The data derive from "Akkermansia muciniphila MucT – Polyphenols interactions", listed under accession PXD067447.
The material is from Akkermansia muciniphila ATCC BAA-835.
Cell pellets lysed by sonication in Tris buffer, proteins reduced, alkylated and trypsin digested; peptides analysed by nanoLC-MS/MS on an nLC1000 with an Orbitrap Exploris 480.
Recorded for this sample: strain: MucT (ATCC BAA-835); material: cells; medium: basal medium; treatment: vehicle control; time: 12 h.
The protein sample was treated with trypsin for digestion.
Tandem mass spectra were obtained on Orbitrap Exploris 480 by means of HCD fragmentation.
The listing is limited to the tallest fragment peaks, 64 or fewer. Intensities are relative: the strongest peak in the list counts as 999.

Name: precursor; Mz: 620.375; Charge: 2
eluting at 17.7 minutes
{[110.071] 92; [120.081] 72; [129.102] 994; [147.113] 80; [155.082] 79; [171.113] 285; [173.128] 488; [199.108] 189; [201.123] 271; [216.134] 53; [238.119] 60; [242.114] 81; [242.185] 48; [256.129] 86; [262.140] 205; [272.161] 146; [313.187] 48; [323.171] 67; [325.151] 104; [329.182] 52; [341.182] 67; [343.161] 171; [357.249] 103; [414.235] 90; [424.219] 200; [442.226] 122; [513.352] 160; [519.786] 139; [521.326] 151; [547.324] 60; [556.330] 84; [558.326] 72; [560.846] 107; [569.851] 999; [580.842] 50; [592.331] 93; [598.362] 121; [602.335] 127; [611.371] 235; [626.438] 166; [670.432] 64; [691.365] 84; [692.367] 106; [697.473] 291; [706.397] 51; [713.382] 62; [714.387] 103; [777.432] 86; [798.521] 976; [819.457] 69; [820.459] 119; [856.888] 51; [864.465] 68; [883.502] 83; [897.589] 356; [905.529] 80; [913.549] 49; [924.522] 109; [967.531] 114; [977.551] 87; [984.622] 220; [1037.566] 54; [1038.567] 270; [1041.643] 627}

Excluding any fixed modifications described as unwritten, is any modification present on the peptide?
No modification to report.

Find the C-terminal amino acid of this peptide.
That is lysine (K).

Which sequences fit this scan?
- TPGSVTAIRPLK, near certain, 99%

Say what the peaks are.
y11^2 = 569.851; y1-H2O = 129.102; y7 = 798.521; y10 = 1041.643; y8 = 897.589; y6 = 697.473; a2 = 171.113; precursor-H2O^2 = 611.371; y9 = 984.622; b5-H2O = 424.219; b2 = 199.108; b4 = 343.161; y5 = 626.438; y4 = 513.352; y10^2 = 521.326; b5 = 442.226; y11-H2O^2 = 560.846; b4-H2O = 325.151; y3 = 357.249; a5 = 414.235; b3 = 256.129; b9 = 883.502; int PGS = 242.114; y1 = 147.113; int PG = 155.082; int PGSV = 341.182; b3-H2O = 238.119; b11^2 = 547.324; y2-H2O = 242.185
Likely also present: TVAFKASSALKD [z=2] - b2 = 201.123; y2 = 262.140; b3 = 272.161; y7 = 691.365; y8 = 819.457; y10 = 1037.566